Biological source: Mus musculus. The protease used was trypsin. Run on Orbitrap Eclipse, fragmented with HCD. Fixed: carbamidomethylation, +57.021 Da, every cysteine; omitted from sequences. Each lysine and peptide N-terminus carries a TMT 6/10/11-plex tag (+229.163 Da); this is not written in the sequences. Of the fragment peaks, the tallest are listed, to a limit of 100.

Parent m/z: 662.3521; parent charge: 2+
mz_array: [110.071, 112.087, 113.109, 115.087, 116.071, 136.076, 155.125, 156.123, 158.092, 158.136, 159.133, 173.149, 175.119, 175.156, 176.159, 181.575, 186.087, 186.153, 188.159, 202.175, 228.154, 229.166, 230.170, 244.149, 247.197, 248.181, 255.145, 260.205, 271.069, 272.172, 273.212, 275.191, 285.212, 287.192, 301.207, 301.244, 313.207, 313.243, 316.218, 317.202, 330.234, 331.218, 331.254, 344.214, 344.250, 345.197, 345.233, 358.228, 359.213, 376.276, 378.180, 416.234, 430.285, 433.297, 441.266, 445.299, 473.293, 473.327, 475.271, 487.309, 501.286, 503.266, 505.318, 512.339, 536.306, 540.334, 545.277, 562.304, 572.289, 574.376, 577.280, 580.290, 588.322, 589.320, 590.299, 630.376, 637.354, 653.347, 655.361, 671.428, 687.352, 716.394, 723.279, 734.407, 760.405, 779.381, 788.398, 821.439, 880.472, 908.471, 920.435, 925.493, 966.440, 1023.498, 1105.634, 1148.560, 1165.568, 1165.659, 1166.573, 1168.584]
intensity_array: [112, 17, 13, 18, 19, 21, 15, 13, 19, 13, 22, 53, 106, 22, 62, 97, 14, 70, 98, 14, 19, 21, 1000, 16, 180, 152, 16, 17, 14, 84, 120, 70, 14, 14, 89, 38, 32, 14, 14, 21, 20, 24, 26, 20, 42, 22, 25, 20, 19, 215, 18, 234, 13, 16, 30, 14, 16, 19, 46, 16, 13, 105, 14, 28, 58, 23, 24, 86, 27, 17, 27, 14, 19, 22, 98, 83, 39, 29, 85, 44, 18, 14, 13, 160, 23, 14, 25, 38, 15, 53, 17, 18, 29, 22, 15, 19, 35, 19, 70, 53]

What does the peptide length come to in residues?
Its length is 8 residues.

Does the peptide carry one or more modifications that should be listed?
No, none to report.

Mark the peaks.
[(230.170, "whole tag"), (273.212, "a(1)"), (301.207, "b(1)"), (376.276, "y(1)"), (416.234, "b(2)"), (475.271, "a(3)"), (503.266, "b(3)"), (536.306, "y(2)"), (562.304, "a(4)"), (572.289, "b(4)-18"), (590.299, "b(4)"), (637.354, "y(3)"), (653.347, "parent-18^2"), (687.352, "b(5)"), (716.394, "y(4)-18"), (734.407, "y(4)"), (760.405, "a(6)"), (788.398, "b(6)"), (821.439, "y(5)"), (908.471, "y(6)"), (1023.498, "y(7)")]

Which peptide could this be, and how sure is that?
* ADSSPTCK: 99%

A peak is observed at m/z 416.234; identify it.
Peak m/z 416.234 -> b(2): the first 2 residues (AD), charge 1+.

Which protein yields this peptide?
FXYD domain-containing ion transport regulator (Fxyd7, Q6P8R9), residues 54 to 61.